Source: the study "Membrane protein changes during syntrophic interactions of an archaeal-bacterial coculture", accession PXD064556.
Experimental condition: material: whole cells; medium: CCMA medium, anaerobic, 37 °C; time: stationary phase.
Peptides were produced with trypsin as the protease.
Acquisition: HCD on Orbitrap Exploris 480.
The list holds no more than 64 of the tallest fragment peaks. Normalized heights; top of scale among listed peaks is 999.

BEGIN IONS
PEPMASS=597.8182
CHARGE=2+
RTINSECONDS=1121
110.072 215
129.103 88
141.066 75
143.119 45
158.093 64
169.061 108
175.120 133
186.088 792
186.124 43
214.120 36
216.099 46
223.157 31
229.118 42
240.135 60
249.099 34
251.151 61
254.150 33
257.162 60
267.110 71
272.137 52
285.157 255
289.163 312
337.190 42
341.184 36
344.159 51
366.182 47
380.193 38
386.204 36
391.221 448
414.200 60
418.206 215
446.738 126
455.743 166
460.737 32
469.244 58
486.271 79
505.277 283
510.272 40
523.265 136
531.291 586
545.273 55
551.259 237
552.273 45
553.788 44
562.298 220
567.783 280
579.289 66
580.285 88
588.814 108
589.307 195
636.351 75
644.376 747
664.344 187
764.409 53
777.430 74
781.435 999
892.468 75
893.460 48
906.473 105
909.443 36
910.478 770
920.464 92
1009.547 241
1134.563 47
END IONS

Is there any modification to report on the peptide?
Modifications to report: none.

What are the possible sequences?
1. ANVEHLLENR	99%

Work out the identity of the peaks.
110.072 imm. H
158.093 a2
169.061 b2-17
175.120 y1
186.088 b2
186.124 int. NV-28
214.120 int. NV
223.157 int. HL-28
229.118 int. VE
249.099 int. EH-18
251.151 int. HL
257.162 a3
267.110 int. EH
272.137 y2-17
285.157 b3
289.163 y2
380.193 int. EHL
386.204 a4
391.221 y6(2+)
414.200 b4
418.206 y3
446.738 y7-18(2+)
455.743 y7(2+)
505.277 y8(2+)
523.265 a5
531.291 y4
551.259 b5
553.788 y9-17(2+)
562.298 y9(2+)
588.814 prec-18(2+)
589.307 prec-17(2+)
636.351 a6
644.376 y5
664.344 b6
764.409 y6-17
777.430 b7
781.435 y6
892.468 y7-18
893.460 y7-17
906.473 b8
910.478 y7
1009.547 y8

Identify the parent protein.
UDP-glucuronate decarboxylase (DVU_2455, Q728Z7, Nitratidesulfovibrio vulgaris), residues 43 to 52.

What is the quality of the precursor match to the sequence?
Using the theoretical m/z of 597.8149, one obtains an error of +5.5 ppm.